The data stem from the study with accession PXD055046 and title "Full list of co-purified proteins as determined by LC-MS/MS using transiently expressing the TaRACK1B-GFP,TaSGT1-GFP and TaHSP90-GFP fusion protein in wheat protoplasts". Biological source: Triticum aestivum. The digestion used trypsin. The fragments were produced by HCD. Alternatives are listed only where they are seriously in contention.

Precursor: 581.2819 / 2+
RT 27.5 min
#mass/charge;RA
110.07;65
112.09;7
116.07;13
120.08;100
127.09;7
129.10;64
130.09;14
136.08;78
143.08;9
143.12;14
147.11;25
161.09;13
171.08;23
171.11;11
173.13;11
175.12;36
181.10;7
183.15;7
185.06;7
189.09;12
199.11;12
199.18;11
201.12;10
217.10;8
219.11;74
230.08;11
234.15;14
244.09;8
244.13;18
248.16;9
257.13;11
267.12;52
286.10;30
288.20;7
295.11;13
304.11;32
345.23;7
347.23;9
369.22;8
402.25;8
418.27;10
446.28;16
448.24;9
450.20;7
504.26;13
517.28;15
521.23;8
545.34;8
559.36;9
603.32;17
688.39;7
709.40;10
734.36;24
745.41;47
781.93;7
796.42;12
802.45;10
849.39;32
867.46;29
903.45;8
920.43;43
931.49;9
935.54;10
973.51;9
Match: YMASYQALSK
Probability correct: 99%
Modified residues: none; Molecular formula: C52H80N12O16S; Monoisotopic mass: 1160.5536 Da; Precursor mass error: -3.7 ppm; Order taken from the database: Y1-M2, Y5-Q6
Interpreted peaks:
- y1, 147.11
- y2, 234.15
- y3, 347.23
- y4, 418.27
- y6, 709.40
- y7, 796.42
- y8, 867.46
- b2, 295.11
- y1-H2O, 129.10
- y1-NH3, 130.09
- a2, 267.12
- imm Y, 136.08